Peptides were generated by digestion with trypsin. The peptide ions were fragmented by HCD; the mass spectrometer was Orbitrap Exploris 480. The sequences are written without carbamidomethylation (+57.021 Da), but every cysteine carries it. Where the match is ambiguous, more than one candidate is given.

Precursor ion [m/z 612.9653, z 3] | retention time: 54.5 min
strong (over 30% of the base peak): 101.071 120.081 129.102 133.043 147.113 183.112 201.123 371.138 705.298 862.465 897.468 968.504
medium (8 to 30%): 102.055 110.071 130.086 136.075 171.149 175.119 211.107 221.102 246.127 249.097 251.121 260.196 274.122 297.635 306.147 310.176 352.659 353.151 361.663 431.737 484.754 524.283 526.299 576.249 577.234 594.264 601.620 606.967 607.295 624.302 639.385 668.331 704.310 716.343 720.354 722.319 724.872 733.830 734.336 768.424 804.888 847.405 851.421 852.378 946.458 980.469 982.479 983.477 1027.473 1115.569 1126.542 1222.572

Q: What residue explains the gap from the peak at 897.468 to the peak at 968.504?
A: The residue mass of alanine (A) is 71.037, which matches the gap of 71.036.

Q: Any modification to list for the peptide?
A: The answer is no.

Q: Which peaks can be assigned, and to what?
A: 101.071 [a1], 102.055 [imm E], 110.071 [imm H], 120.081 [imm F], 129.102 [y1-H2O], 130.086 [y1-NH3], 147.113 [y1], 249.097 [b2-NH3], 260.196 [y2], 297.635 [b5++], 352.659 [b6-H2O++], 353.151 [b6-NH3++], 361.663 [b6++], 484.754 [y8++], 526.299 [y4], 576.249 [b5-H2O], 577.234 [b5-NH3], 594.264 [b5], 606.967 [precursor-H2O+++], 607.295 [precursor-NH3+++], 639.385 [y5], 704.310 [b6-H2O], 705.298 [b6-NH3], 722.319 [b6], 768.424 [y6], 897.468 [y7], 968.504 [y8], 1115.569 [y9]

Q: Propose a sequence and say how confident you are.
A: QHAEQQFAEELHELK
Certainty: confident, 99%

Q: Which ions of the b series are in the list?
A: b5 and b6.

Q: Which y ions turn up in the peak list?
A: y1, y2, y4, y5, y6, y7, y8 and y9.